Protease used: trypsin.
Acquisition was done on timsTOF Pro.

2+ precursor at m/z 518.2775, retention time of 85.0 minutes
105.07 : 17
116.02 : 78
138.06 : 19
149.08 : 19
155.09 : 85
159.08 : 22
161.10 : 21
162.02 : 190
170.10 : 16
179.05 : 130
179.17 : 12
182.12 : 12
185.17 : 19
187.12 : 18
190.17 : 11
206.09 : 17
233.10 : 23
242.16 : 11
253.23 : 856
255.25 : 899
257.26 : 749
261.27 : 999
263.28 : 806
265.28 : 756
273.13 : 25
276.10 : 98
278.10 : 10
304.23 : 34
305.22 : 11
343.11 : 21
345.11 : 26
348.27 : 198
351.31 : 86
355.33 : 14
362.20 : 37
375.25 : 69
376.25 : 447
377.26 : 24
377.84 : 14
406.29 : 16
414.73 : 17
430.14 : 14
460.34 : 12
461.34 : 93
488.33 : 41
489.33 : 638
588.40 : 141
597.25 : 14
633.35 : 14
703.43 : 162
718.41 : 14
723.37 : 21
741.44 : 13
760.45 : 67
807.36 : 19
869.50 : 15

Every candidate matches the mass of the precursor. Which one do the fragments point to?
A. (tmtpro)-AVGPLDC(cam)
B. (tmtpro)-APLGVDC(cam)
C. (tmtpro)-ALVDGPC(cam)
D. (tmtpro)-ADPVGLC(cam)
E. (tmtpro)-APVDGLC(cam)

Chosen: C ((tmtpro)-ALVDGPC(cam)).

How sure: 99%
Interpreted peaks: 179.05 -> y1, 276.10 -> y2, 376.25 -> b1, 489.33 -> b2, 588.40 -> b3, 703.43 -> b4, 760.45 -> b5, 430.14 -> y4-H2O, 461.34 -> a2